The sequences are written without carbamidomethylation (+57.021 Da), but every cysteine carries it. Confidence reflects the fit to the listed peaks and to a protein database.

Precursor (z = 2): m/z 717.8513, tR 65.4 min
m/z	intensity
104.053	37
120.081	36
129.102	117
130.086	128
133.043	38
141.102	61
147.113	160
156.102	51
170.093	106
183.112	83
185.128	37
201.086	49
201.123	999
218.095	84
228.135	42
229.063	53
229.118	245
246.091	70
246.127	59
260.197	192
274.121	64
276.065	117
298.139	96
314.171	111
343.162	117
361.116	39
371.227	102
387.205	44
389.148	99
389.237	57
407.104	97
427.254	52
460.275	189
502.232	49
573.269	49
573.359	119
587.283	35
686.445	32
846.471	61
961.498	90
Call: DLNMDCIIAEIK 99%
Calculated monoisotopic mass: 1433.6894 Da
Precursor mass error: -1.0 ppm
Bonds covered: 10 of 11
Precursor neutral mass: 1433.688 Da
Fragment annotation:
- 104.05: Imm-M
- 129.10: y1-H2O
- 130.09: y1-NH3
- 133.04: Imm-C(cam)
- 147.11: y1
- 185.13: internal-IA
- 201.09: internal-AE
- 201.12: a2
- 218.10: internal-NM-CO
- 228.14: internal-LN
- 229.12: b2
- 246.09: internal-NM
- 246.13: internal-CI-CO
- 260.20: y2
- 274.12: internal-CI
- 276.07: internal-DC
- 314.17: internal-IAE
- 343.16: b3
- 361.12: internal-NMD
- 371.23: y3-H2O
- 387.21: internal-CII
- 389.15: internal-DCI
- 389.24: y3
- 407.10: internal-MDC
- 427.25: internal-IIAE
- 460.28: y4
- 502.23: internal-DCII
- 573.36: y5
- 686.45: y6
- 846.47: y7
- 961.50: y8

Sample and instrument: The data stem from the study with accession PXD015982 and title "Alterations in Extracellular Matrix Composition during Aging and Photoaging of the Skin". The sample was taken from Homo sapiens. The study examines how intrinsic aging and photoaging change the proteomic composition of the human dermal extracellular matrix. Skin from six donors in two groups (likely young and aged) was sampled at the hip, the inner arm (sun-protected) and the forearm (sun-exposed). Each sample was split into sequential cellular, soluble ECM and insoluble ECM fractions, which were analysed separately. Recorded for this sample: material: skin, hip. Digestion was done with trypsin. Instrument = LTQ Orbitrap Velos.